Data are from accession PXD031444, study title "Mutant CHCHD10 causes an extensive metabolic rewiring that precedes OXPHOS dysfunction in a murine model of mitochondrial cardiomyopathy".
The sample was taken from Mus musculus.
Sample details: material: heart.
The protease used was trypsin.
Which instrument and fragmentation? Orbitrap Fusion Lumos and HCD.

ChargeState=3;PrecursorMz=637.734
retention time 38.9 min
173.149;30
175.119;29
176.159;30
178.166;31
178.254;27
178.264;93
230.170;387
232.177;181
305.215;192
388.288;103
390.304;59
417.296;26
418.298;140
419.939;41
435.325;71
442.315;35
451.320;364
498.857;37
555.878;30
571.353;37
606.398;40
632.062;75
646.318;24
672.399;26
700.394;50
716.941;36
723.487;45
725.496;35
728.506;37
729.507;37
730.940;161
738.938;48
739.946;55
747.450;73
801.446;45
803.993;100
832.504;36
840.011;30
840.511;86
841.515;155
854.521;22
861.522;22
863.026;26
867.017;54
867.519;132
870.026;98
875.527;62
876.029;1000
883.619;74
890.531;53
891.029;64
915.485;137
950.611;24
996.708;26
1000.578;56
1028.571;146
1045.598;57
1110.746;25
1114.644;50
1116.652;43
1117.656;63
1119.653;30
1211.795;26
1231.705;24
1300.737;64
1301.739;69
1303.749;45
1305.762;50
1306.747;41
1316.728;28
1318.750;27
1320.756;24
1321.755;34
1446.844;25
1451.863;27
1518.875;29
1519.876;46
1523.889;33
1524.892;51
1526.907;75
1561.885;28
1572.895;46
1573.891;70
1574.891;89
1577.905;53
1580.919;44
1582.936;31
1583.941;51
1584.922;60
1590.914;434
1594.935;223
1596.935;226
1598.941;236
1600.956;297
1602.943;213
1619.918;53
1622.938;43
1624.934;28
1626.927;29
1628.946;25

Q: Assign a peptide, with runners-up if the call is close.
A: [TMTpro]-IH[Oxidation]ETNLK[TMTpro]K[TMTpro]
Estimated probability: 90%

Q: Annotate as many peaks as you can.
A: {"cleaved tag": 305.215, "a1": 390.304, "b1": 418.298, "y2(2+)": 442.315, "y1": 451.320, "y3(2+)": 498.857, "y4(2+)": 555.878, "b2": 571.353, "y5(2+)": 606.398, "parent-NH3(3+)": 632.062, "a3": 672.399, "b3": 700.394, "b7(2+)": 730.940, "y7-NH3(2+)": 738.938, "y7(2+)": 747.450, "b4": 801.446, "y2": 883.619, "b5": 915.485, "y3": 996.708, "a6": 1000.578, "b6": 1028.571, "y4": 1110.746, "y5": 1211.795}

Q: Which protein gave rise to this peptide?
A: Aconitate hydratase, mitochondrial (Aco2, Q99KI0), residues 694 to 701.

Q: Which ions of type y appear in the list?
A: y1, y2, y3, y4, y5 and y7.